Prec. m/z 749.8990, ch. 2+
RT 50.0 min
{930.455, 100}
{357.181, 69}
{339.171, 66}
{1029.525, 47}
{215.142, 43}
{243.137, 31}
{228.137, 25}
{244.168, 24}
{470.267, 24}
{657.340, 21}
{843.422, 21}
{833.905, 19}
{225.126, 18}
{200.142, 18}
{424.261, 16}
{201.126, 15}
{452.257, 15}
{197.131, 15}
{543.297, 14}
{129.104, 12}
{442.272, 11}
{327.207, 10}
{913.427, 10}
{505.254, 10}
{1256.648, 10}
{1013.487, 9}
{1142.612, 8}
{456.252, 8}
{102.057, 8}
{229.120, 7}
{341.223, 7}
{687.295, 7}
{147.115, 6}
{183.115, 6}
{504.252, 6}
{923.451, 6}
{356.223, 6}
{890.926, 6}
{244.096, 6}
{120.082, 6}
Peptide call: ELNLVSWNGNQPK - 0.99
PTMs: none
Elemental formula: C66H103N19O21
Monoisotopic mass: 1497.7576 Da
Bond coverage: 9 of 12
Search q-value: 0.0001
From protein: PC4/YdbC family ssDNA-binding protein (RAK27_17125, A0AAW9K856)
Protein's organism: Carnobacterium maltaromaticum
Order not shown by the fragments: E1-L2, G9-Q11
Interpreted peaks: 930.455 (y8) | 357.181 (b3) | 339.171 (b3-H2O) | 1029.525 (y9) | 215.142 (a2) | 243.137 (b2) | 228.137 (LN internal) | 244.168 (y2) | 470.267 (b4) | 657.340 (y6) | 843.422 (y7) | 225.126 (b2-H2O) | 200.142 (LN-CO internal) | 452.257 (b4-H2O) | 543.297 (y5) | 129.104 (y1-H2O) | 442.272 (a4) | 327.207 (NLV internal) | 913.427 (y8-NH3) | 1256.648 (y11) | 1142.612 (y10) | 102.057 (a1) | 341.223 (LNL internal) | 147.115 (y1)

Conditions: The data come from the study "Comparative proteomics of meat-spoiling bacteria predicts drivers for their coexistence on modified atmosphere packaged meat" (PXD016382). The sample: material: bacterial cells; medium: meat simulation medium; time: exponential growth phase. Protein cleavage by trypsin. The mass spectrometer used was Q Exactive HF-X, with HCD as the fragmentation method.